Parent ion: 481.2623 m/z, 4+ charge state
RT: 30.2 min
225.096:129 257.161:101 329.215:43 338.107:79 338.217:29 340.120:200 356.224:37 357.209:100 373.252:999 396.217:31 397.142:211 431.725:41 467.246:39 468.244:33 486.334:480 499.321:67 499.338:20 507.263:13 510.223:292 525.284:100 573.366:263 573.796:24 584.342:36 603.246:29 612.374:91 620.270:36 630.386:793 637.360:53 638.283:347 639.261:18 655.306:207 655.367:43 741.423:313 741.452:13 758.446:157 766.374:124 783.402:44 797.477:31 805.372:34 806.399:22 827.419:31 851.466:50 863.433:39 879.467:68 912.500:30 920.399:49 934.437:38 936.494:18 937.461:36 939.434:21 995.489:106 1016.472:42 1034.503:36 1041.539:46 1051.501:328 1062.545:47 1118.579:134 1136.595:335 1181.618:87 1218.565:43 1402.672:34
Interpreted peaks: 373.252 [y3], 486.334 [y4], 573.366 [y5], 630.386 [y6], 758.446 [y7], 225.096 [b2], 340.120 [b3], 397.142 [b4], 510.223 [b5], 638.283 [b6], 766.374 [b7], 1051.501 [b10], 257.161 [y2-NH3], 356.224 [y3-NH3], 612.374 [y6-H2O], 741.423 [y7-NH3], 620.270 [b6-H2O], 431.725 [b8-NH3++], 573.796 [b11-H2O++], 357.209 [int(KLD)]
Interpretation: SHDGLQKLDGIQGSIVVR
ID confidence: firm
Elemental formula: C82H140N26O27 | Precursor mass error: -9.4 ppm | Intensity explained: 69% | Cleavages seen: 12 of 17 | Specificity: one end was not made by the enzyme | Order not fixed by the main ion series: S1-H2, L8-G10, V16-R18

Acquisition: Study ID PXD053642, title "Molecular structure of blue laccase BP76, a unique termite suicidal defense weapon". Organism of origin: Neocapritermes taracua. Purified BP76 reduced with TCEP, alkylated with chloroacetamide, digested with LysC then trypsin; nanoLC on C18 (5–35% ACN, 35 min) coupled to timsTOF SCP, positive-mode DDA PASEF. Recorded for this sample: material: purified blue laccase BP76 protein; extract: LysC and trypsin digest. The digesting enzyme was trypsin. Instrument: timsTOF SCP.